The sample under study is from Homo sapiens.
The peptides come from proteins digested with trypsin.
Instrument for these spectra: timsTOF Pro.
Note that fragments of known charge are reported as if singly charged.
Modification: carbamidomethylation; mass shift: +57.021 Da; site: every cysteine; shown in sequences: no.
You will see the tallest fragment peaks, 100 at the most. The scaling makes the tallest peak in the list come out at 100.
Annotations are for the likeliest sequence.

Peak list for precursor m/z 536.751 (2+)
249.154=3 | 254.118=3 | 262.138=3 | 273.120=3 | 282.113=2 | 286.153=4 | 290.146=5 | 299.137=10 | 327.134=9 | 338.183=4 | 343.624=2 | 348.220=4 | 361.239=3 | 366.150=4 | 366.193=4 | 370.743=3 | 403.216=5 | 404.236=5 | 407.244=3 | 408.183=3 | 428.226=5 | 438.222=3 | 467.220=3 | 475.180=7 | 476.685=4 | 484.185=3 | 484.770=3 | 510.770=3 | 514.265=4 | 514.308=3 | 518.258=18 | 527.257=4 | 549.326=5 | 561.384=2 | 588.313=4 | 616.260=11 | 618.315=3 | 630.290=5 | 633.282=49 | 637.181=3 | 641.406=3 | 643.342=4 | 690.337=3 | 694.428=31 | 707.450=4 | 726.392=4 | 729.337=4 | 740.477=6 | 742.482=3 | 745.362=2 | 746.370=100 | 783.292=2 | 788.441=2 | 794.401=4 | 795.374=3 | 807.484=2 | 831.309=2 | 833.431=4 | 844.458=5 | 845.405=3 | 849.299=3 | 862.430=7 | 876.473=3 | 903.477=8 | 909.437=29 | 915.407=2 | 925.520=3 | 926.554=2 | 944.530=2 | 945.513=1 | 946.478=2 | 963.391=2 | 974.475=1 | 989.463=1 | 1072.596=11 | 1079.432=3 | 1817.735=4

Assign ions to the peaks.
746.370 → y(6)
633.282 → y(5)
909.437 → y(7)
518.258 → y(4)
616.260 → y(5)-NH3
299.137 → a(2)
327.134 → b(2)
290.146 → y(2)
729.337 → y(6)-NH3
273.120 → y(2)-NH3

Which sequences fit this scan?
1. YYLN[+0.9840]DLDR	almost certain

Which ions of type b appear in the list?
b2.

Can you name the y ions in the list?
y2, y4, y5, y6 and y7.

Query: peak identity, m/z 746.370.
That's y(6) at m/z 746.370, in other words the last 6 residues (LNDLDR), charge 1+.